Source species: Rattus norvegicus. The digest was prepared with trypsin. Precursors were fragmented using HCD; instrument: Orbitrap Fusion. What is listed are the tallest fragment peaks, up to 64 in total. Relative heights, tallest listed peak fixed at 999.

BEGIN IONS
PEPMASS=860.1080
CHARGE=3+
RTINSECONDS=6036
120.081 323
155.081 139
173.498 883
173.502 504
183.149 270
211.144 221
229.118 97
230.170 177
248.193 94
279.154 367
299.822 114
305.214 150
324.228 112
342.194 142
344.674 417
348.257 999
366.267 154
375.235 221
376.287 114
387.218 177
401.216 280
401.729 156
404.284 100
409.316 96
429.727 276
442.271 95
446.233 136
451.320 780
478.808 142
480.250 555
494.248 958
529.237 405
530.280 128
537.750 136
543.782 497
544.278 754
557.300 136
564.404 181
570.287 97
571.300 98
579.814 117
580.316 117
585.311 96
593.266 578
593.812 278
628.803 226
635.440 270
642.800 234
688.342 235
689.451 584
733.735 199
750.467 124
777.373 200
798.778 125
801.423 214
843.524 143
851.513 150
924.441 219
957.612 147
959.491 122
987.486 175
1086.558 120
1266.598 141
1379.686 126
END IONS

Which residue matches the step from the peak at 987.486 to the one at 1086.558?
A difference of 99.072 is observed; it matches valine (V), residue mass 99.068.

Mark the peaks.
{"375.235": "y3+", "777.373": "y7+", "924.441": "y8+", "1266.598": "y11+", "1379.686": "y12+", "442.271": "b1+", "557.300": "b2+", "279.154": "b2++", "688.342": "b3+", "344.674": "b3++", "801.423": "b4+", "401.216": "b4++", "429.727": "b5++", "987.486": "b6+", "494.248": "b6++", "1086.558": "b7+", "543.782": "b7++", "959.491": "a6+", "120.081": "immonium F", "305.214": "tag ion"}

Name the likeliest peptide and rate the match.
(tmtpro)-HDMIGEVILDNLFEASDLSR, 0.99